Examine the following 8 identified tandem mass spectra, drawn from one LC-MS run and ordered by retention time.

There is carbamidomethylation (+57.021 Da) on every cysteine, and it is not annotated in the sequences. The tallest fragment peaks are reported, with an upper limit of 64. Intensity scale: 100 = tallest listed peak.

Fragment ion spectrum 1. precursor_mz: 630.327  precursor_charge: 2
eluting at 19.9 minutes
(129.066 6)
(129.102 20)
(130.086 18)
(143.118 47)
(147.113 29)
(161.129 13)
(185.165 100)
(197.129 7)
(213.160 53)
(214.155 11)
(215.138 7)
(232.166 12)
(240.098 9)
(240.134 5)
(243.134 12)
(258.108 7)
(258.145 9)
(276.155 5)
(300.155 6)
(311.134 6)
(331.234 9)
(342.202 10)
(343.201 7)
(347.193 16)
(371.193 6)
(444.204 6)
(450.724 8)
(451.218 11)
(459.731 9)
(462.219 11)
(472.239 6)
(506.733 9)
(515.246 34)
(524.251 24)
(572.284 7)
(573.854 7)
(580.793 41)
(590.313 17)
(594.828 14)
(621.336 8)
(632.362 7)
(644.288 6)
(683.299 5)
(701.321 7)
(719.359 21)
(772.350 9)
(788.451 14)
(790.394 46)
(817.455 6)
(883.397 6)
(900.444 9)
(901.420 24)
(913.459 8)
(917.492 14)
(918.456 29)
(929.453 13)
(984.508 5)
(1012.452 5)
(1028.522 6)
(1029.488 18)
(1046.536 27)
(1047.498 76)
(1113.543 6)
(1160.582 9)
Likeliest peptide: VLEQAEKDAEK (confident)
Chemical formula: C53H90N14O21
Backbone bonds with an ion: 10 of 10
Neutral mass: 1258.639 Da
Interpreted peaks: {"y1-H2O": 129.10, "y1-NH3": 130.09, "y1": 147.11, "a2": 185.17, "b2": 213.16, "int LE-CO": 215.14, "int EQ-H2O": 240.10, "int LE": 243.13, "int EQ": 258.11, "y2-H2O": 258.15, "y2": 276.16, "b3": 342.20, "y3": 347.19, "int LEQ": 371.19, "y4-H2O": 444.20, "y8-H2O++": 450.72, "y8-NH3++": 451.22, "y8++": 459.73, "y4": 462.22, "y9-H2O++": 515.25, "y9++": 524.25, "y10-NH3++": 572.28, "y10++": 580.79, "y5": 590.31, "y6": 719.36, "y7": 790.39, "y8-H2O": 900.44, "y8-NH3": 901.42, "b8": 913.46, "y8": 918.46, "b9": 984.51, "y9-H2O": 1029.49, "y9": 1047.50, "b10": 1113.54, "y10": 1160.58}

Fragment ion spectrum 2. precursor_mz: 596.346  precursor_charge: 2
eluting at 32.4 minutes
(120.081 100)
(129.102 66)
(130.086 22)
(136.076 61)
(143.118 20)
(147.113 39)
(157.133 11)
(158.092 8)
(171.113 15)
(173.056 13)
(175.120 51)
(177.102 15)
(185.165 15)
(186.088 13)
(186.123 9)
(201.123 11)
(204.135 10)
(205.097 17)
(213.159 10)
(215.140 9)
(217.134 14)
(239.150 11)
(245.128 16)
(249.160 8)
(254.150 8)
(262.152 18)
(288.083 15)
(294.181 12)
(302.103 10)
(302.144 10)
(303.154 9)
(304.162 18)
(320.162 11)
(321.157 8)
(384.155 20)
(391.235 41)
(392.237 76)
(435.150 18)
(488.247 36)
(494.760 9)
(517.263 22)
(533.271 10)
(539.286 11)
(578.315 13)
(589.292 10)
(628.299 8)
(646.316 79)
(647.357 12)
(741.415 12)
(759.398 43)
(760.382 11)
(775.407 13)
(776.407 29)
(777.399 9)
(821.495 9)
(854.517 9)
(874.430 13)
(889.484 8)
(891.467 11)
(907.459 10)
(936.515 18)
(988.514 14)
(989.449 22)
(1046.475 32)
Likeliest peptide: VRDTLVGIYR (probable)
Chemical formula: C53H90N16O15
Backbone bonds with an ion: 5 of 9
Neutral mass: 1190.677 Da
Interpreted peaks: {"immonium Y": 136.08, "y1-NH3": 158.09, "y1": 175.12, "b2-NH3": 239.15, "y2-NH3": 321.16, "b7": 741.42, "y7": 821.50, "b8": 854.52, "y8": 936.52}
Probably co-isolated: FGDDIGTPESR/2 at m/z 597.27, with b2 205.10, y2 262.15, b4 435.15, y4 488.25, y6 646.32, y7 759.40, y8 874.43, y10 1046.48

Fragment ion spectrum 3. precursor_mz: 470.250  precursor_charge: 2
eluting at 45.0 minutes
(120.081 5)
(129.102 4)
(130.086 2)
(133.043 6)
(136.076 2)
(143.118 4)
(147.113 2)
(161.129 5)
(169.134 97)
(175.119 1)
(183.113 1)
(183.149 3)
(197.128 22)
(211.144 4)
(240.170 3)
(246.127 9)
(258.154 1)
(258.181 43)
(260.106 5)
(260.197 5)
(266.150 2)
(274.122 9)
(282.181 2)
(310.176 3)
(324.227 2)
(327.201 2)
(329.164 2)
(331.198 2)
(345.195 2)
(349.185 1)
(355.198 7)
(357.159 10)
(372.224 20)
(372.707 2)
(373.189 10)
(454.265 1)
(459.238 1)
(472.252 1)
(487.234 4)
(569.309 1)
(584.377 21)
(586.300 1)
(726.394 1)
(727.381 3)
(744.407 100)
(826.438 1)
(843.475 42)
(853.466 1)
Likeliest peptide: INFSFPSK (probable)
Chemical formula: C45H66N10O12
Backbone bonds with an ion: 2 of 7
Neutral mass: 938.485 Da
Interpreted peaks: {"immonium F": 120.08, "y1-H2O": 129.10, "y1-NH3": 130.09, "y1": 147.11, "y3": 331.20}

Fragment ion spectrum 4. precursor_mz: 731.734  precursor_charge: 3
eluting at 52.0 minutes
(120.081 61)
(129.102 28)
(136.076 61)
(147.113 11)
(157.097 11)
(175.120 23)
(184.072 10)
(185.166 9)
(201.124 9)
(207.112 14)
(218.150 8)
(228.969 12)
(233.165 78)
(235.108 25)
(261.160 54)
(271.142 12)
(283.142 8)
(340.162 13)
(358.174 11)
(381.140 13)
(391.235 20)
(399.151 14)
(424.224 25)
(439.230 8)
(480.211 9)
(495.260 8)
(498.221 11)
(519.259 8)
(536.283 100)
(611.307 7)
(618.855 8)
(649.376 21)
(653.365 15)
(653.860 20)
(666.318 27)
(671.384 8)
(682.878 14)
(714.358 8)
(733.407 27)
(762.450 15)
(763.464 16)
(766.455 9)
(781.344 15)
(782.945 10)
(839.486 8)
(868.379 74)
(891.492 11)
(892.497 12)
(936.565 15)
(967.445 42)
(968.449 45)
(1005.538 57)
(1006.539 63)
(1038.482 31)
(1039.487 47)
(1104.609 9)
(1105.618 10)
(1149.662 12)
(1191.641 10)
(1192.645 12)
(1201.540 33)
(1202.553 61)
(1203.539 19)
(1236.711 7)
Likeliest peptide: EGETVLVTGASGGVGIHALQVAK (probable)
Chemical formula: C95H161N27O32
Backbone bonds with an ion: 10 of 22
Neutral mass: 2192.180 Da
Interpreted peaks: {"y1-H2O": 129.10, "y1": 147.11, "y2-NH3": 201.12, "y2": 218.15, "b4-H2O": 399.15, "b5-H2O": 498.22, "b6-H2O": 611.31, "y13++": 618.86, "y15++": 682.88, "y16++": 733.41, "y7": 766.46, "y17++": 782.95, "y18++": 839.49, "y9": 936.57, "y12": 1149.66, "y13": 1236.71}

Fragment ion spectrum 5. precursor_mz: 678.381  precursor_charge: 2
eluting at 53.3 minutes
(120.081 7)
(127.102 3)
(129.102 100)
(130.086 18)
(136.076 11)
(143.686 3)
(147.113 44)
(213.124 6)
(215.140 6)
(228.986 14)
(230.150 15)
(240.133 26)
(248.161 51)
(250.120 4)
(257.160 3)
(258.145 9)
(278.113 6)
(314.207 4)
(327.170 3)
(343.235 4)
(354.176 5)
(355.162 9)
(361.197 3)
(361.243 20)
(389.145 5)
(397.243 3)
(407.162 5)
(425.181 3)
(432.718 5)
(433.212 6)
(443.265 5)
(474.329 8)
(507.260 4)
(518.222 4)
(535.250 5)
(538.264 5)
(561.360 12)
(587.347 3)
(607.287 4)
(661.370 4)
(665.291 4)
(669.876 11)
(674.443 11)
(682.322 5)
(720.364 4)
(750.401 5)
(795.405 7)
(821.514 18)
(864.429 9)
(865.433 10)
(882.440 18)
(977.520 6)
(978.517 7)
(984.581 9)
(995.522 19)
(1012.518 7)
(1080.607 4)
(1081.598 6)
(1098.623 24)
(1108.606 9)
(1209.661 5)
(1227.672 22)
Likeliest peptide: KENYFLSILTK (confident)
Chemical formula: C64H102N14O18
Backbone bonds with an ion: 10 of 10
Neutral mass: 1354.747 Da
Interpreted peaks: {"immonium F": 120.08, "y1-H2O": 129.10, "y1-NH3": 130.09, "immonium Y": 136.08, "y1": 147.11, "int LT": 215.14, "a2": 230.15, "b2-H2O": 240.13, "y2": 248.16, "int NY-CO": 250.12, "b2": 258.15, "int NY": 278.11, "int LSI": 314.21, "y3-H2O": 343.24, "b3-H2O": 354.18, "b3-NH3": 355.16, "y3": 361.24, "int NYF": 425.18, "b7-H2O++": 432.72, "b7-NH3++": 433.21, "y4": 474.33, "a4": 507.26, "b4-NH3": 518.22, "b4": 535.25, "int NYFL": 538.26, "y5": 561.36, "b5-NH3": 665.29, "precursor-NH3++": 669.88, "y6": 674.44, "b5": 682.32, "b6": 795.41, "y7": 821.51, "b7-H2O": 864.43, "b7": 882.44, "b8-H2O": 977.52, "b8-H2O isotope": 978.52, "y8": 984.58, "b8": 995.52, "y9-H2O": 1080.61, "y9-NH3": 1081.60, "y9": 1098.62, "b9": 1108.61, "b10": 1209.66, "y10": 1227.67}

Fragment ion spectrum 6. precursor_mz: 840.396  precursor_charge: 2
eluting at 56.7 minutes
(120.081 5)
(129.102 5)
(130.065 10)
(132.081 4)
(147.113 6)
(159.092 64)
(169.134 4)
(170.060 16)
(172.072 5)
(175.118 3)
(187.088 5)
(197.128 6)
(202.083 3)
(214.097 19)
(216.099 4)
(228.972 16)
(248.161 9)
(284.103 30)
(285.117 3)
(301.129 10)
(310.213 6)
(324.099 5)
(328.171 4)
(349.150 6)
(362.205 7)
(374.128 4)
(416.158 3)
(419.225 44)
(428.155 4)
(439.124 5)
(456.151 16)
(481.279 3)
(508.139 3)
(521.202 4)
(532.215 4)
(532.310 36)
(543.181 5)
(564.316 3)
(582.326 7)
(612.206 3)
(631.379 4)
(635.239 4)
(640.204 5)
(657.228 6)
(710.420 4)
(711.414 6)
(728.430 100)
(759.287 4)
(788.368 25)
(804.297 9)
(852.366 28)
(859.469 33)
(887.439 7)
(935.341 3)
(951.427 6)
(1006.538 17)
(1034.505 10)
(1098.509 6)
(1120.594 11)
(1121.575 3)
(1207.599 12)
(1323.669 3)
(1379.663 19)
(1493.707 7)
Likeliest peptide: WNGDSNFMPVIGNTK (confident)
Chemical formula: C74H110N20O23S
Backbone bonds with an ion: 12 of 14
Neutral mass: 1678.777 Da
Interpreted peaks: {"immonium F": 120.08, "y1-H2O": 129.10, "y1": 147.11, "immonium W": 159.09, "int PV-CO": 169.13, "int NG": 172.07, "int PV": 197.13, "int SN": 202.08, "int NT": 216.10, "y2": 248.16, "b2-NH3": 284.10, "b2": 301.13, "int PVI": 310.21, "int MPV": 328.17, "int SNF": 349.15, "y3": 362.21, "int NGDS": 374.13, "y4": 419.23, "b4-NH3": 456.15, "int PVIGN": 481.28, "y5": 532.31, "b5-NH3": 543.18, "int PVIGNT": 582.33, "y6": 631.38, "b6-NH3": 657.23, "y7-H2O": 710.42, "y7": 728.43, "b7-NH3": 804.30, "y8": 859.47, "b8-NH3": 935.34, "y9": 1006.54, "y10": 1120.59, "y13": 1379.66, "y14": 1493.71}

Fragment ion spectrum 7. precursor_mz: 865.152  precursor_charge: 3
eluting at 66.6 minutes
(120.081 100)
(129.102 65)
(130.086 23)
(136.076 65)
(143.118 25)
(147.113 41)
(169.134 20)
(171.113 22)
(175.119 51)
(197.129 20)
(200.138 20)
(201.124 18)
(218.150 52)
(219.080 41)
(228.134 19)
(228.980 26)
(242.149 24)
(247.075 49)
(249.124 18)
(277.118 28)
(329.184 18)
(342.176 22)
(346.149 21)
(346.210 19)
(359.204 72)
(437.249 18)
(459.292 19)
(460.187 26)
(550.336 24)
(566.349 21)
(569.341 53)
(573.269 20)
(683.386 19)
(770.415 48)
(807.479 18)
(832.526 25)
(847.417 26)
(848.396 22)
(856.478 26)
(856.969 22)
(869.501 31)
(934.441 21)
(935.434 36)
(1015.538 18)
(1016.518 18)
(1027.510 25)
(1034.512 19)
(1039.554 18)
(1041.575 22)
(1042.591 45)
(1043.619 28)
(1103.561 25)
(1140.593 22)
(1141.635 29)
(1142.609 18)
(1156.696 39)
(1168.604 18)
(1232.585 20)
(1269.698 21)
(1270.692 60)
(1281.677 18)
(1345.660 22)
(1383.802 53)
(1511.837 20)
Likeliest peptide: QLGKPVILATQVLESM[Oxidation]VSNPLPSR (probable)
Chemical formula: C114H197N31O35S
Backbone bonds with an ion: 9 of 23
Neutral mass: 2592.434 Da
Interpreted peaks: {"y1": 175.12, "y4-NH3++": 228.13, "b2": 242.15, "int TQV": 329.18, "y3-NH3": 342.18, "y3": 359.20, "b11-H2O++": 566.35, "y5": 569.34, "y6": 683.39, "y7": 770.42, "b8-NH3": 832.53, "y9": 1016.52, "y10-CH4SO": 1039.55, "y10": 1103.56, "y11": 1232.59, "y12-CH4SO": 1281.68}

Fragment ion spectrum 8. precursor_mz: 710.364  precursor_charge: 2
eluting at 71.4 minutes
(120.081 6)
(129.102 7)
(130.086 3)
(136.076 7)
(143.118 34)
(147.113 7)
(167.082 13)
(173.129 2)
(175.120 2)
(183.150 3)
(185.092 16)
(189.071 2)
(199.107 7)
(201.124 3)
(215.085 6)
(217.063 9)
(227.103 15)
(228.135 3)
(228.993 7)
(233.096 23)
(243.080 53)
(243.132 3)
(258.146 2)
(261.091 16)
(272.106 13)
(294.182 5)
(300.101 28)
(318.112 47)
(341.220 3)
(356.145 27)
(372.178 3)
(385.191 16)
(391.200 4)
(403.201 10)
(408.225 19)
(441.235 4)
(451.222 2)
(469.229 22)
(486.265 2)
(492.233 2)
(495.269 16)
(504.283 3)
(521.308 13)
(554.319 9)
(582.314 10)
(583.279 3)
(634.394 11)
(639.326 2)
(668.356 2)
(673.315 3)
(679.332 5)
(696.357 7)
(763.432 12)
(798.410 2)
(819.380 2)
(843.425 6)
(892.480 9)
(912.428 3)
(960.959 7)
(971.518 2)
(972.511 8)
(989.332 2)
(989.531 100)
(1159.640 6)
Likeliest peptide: EMGIPEELLNFK (confident)
Chemical formula: C64H102N14O20S
Backbone bonds with an ion: 10 of 11
Neutral mass: 1418.713 Da
Interpreted peaks: {"immonium F": 120.08, "y1-H2O": 129.10, "y1-NH3": 130.09, "y1": 147.11, "int MG": 189.07, "int PE-CO": 199.11, "int PE": 227.10, "int LN": 228.14, "a2": 233.10, "b2-H2O": 243.08, "int EL": 243.13, "b2": 261.09, "y2": 294.18, "b3-H2O": 300.10, "b3": 318.11, "int LLN": 341.22, "int PEE": 356.15, "int EEL": 372.18, "y3-NH3": 391.20, "y3": 408.23, "int IPEE": 469.23, "y8-H2O++": 486.27, "y8++": 495.27, "y4-NH3": 504.28, "y4": 521.31, "int PEELL": 582.31, "y5": 634.39, "int PEELLN": 696.36, "y6": 763.43, "y7": 892.48, "y8-H2O": 971.52, "y8-NH3": 972.51, "y8": 989.53, "y10": 1159.64}

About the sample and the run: The sample: organism: Metallosphaera javensis; material: whole cells; treatment: none (host monoculture). The digestion used trypsin. Spectra were acquired by HCD fragmentation; the instrument was Orbitrap Exploris 480.